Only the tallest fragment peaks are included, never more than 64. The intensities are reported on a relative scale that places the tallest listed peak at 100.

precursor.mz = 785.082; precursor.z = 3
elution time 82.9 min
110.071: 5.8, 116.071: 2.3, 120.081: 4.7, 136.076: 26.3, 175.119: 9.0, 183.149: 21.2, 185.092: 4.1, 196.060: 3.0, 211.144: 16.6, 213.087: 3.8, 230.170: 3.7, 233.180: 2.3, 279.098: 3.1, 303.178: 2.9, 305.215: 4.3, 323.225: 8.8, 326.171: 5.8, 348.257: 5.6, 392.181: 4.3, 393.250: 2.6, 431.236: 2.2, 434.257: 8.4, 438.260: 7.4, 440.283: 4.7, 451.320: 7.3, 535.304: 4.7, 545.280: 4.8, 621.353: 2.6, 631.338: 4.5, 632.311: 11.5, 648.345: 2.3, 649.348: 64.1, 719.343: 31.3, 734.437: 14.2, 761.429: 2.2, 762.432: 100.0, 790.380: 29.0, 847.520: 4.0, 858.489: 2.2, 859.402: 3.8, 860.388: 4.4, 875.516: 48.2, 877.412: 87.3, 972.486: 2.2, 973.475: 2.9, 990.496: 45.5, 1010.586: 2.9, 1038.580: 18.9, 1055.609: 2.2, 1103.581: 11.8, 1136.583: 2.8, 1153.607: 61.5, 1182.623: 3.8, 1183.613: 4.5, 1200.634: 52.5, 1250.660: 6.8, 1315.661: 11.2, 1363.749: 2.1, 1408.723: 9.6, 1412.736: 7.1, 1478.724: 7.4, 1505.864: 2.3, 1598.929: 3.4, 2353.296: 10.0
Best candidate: [+304.2071]-ETNLLYDPLLSASSNQQR
Confidence in the match: very strong
Not ruled out: none
Modifications: a TMTpro tag on the N-terminus | Share of listed intensity explained: 89% | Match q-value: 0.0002 | Order not shown by the fragments: none
Peak labels:
175.12  y1
303.18  y2
431.24  y3
545.28  y4
632.31  y5
719.34  y6
790.38  y7
877.41  y8
990.50  y9
1103.58  y10
1200.63  y11
1315.66  y12
1478.72  y13
434.26  b1
535.30  b2
649.35  b3
762.43  b4
875.52  b5
1038.58  b6
1153.61  b7
1250.66  b8
1363.75  b9
859.40  y8-H2O
860.39  y8-NH3
972.49  y9-H2O
973.48  y9-NH3
1182.62  y11-H2O
1183.61  y11-NH3
631.34  b3-H2O
858.49  b5-NH3
1136.58  b7-NH3
621.35  a3
734.44  a4
847.52  a5
1010.59  a6
183.15  internal PL-CO
185.09  internal DP-CO
211.14  internal PL
213.09  internal DP
279.10  internal YD
326.17  internal DPL
392.18  internal LYD
136.08  imm. Y
305.22  tag ion

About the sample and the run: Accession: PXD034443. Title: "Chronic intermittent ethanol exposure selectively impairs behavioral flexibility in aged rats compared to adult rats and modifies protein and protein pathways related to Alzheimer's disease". Sampled organism(s): Rattus norvegicus. The sample: material: hippocampus; time: aged (70 weeks old at start); tmt mix: ethanol gavage and water gavage rats; fraction: 1. Digestion enzyme: trypsin. The instrument in this experiment was Q Exactive HF.